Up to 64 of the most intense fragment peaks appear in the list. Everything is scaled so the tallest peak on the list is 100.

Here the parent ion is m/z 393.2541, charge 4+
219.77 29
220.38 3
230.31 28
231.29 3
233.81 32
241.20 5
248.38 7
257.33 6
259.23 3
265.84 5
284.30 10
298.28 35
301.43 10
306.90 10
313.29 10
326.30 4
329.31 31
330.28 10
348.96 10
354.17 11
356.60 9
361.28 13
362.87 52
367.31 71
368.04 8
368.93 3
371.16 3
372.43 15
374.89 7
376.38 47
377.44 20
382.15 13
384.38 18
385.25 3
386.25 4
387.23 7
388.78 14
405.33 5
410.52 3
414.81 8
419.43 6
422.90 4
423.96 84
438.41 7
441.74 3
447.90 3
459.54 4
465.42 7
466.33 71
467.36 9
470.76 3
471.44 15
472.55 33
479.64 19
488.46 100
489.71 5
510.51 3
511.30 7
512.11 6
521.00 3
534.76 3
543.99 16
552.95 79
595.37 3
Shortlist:
1) (+229.16)-VHEELK(+229.16)K(+229.16) | 99%
Mods: a TMT 6/10/11-plex tag on the N-terminus, a TMT 6/10/11-plex tag on K6 and a TMT 6/10/11-plex tag on K7
Formula: C63[13C]12H127N14[15N]3O18
Precursor error: +0.9 ppm
Intensity explained: 57%
Cleavages seen: 6 of 6
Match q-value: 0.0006
Protein: Structural maintenance of chromosomes protein (PAPYR_1950, A0ABQ8UV10)
Measured neutral mass: 1568.987 Da
Marked peaks: {"233.81": "b2++", "298.28": "b3++", "329.31": "b1", "362.87": "b4++", "367.31": "y2++", "376.38": "y1", "423.96": "y3++", "466.33": "b2", "467.36": "b2 isotope", "488.46": "y4++", "552.95": "y5++", "595.37": "b3"}

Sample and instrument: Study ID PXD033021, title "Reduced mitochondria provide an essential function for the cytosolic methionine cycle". The sample under study is from Paratrimastix pyriformis. The sample: material: cells; tmt channels: differential centrifugation subcellular fractions (LOPIT). Protease used: trypsin. These are CID spectra acquired on Orbitrap Fusion. The fragment scans are low resolution (about ±0.5 m/z).